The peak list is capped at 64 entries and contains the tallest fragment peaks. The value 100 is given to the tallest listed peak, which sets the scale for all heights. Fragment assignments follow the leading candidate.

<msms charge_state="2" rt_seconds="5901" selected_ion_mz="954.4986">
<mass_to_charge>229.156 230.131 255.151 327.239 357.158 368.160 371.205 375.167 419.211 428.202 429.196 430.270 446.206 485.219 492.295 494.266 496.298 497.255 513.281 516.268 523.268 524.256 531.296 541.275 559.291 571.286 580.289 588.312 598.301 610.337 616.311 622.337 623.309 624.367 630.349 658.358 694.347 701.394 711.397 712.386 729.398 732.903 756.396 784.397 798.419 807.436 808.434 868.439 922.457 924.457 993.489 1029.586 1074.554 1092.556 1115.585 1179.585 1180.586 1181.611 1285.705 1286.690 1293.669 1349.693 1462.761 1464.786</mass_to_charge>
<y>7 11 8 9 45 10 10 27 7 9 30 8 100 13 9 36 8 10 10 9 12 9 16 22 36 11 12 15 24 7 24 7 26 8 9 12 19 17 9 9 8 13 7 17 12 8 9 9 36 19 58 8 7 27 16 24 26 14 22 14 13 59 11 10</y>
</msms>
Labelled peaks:
- b3-H2O, 357.158
- b3, 375.167
- internal-DLAE, 429.196
- y4-CH4SO, 430.270
- b4, 446.206
- y4, 494.266
- y9^2+, 497.255
- a5, 531.296
- b5-H2O, 541.275
- b5, 559.291
- a6, 588.312
- b6-H2O, 598.301
- b6, 616.311
- y5, 623.309
- y6-CH4SO, 630.349
- y6, 694.347
- b7, 729.398
- b8-H2O, 798.419
- y7, 807.436
- y8, 922.457
- y9, 993.489
- y10-H2O, 1074.554
- y10, 1092.556
- y11, 1179.585
- y11 13C, 1180.586
- y13-CH4SO, 1285.705
- y13, 1349.693
- y14, 1462.761
Call: TSWAIGLSVADLAESIM[Oxidation]K
Certainty: 99%
PTMs: oxidation on M17 | Mass error: +6.1 ppm | Explained intensity: 66% | Bond coverage: 12 of 17 | From protein: L-lactate dehydrogenase A chain (LDHA, P00338) | Organism: Homo sapiens | Cleavage: one end was not made by the enzyme | Stretches of unproven order: T1-W3, S15-K18

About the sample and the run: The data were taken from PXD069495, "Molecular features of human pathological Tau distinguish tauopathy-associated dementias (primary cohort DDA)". In terms of species, the sample is from Homo sapiens. Sample conditions: material: cerebral cortex; clinical group: chronic traumatic encephalopathy; extract: sarkosyl-insoluble fraction. Cleaved with trypsin. Instrument | timsTOF Pro.